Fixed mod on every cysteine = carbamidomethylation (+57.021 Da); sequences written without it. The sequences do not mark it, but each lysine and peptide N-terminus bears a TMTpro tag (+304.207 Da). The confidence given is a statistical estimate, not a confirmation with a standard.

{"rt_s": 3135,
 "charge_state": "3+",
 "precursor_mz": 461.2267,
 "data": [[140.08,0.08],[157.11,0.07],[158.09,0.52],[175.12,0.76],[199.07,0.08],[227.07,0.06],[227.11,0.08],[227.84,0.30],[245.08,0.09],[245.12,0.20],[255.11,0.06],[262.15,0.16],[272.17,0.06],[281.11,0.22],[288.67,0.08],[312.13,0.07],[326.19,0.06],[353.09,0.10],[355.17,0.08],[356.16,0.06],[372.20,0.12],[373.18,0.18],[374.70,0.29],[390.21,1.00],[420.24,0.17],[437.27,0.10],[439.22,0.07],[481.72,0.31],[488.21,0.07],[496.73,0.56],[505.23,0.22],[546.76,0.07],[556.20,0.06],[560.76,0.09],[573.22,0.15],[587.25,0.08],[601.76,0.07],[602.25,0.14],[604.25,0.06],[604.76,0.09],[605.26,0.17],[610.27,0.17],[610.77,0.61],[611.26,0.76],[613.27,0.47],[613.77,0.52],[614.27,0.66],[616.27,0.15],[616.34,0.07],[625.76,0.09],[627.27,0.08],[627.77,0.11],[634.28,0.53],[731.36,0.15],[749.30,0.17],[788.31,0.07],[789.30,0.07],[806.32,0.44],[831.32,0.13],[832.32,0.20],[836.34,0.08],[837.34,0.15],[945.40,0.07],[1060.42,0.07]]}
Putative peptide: DRGDEDQSR 99%
Elemental formula: C47[13C]7H89N17[15N]2O23 | Precursor mass error: +2.1 ppm | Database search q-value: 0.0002 | Order not shown by the fragments: none
Annotated peaks:
y3: 390.21
y1: 175.12
b6 2+: 496.73
y5: 634.28
y1-NH3: 158.09
y7: 806.32
y8 2+: 481.72
b4 2+: 374.70
y4: 505.23
y2-NH3: 245.12
y3-NH3: 373.18
b1: 420.24
y6: 749.30
y2: 262.15
y5-H2O: 616.27
b4-NH3: 731.36
y3-H2O: 372.20
b7 2+: 560.76
internal-DE: 245.08
b2 2+: 288.67
y4-NH3: 488.21
y7-NH3: 789.30
y1-H2O: 157.11
b5 2+: 439.22
y8-NH3: 945.40
b3-NH3: 616.34
y7-H2O: 788.31
internal-DE-H2O: 227.07

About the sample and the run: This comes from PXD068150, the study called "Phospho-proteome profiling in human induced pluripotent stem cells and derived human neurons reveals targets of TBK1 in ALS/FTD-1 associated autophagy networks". Species of origin: Homo sapiens. The peptides come from proteins digested with trypsin. For these spectra the fragmentation method was HCD.